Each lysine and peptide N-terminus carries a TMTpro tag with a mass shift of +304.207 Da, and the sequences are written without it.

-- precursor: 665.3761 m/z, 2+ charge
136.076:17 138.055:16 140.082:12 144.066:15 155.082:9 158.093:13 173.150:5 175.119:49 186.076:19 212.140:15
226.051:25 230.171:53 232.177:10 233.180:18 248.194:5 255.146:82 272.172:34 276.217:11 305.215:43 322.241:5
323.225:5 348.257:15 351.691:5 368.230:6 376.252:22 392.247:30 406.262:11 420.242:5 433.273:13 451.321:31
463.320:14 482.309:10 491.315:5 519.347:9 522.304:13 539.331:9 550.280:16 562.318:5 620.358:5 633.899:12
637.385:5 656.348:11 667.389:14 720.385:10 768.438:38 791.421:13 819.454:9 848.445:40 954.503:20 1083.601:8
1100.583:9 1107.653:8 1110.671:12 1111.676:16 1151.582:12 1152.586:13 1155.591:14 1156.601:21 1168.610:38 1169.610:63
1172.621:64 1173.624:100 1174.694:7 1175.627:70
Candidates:
#1 AGETGAGPLPR	99%
PTMs: only the fixed ones
Formula: C51[13C]7H97N15[15N]2O18
Monoisotopic mass: 1328.7373 Da
Backbone bonds with an ion: 9 of 10
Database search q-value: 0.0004
Peak annotations: 158.093 (y_1-NH3), 175.119 (y_1), 255.146 (y_2-NH3), 272.172 (y_2), 305.215 (whole tag), 348.257 (a_1), 368.230 (y_3-NH3), 376.252 (b_1), 433.273 (b_2), 482.309 (y_4), 522.304 (y_5-NH3), 539.331 (y_5), 562.318 (b_3), 667.389 (y_7), 720.385 (b_5), 768.438 (y_8), 791.421 (b_6), 848.445 (b_7), 954.503 (y_10)

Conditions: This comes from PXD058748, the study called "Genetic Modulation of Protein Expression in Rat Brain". The sample was sourced from Rattus norvegicus. The sample: material: whole brain. The peptides come from proteins digested with trypsin. Peptides were fragmented with HCD and the spectra were recorded on Orbitrap Fusion.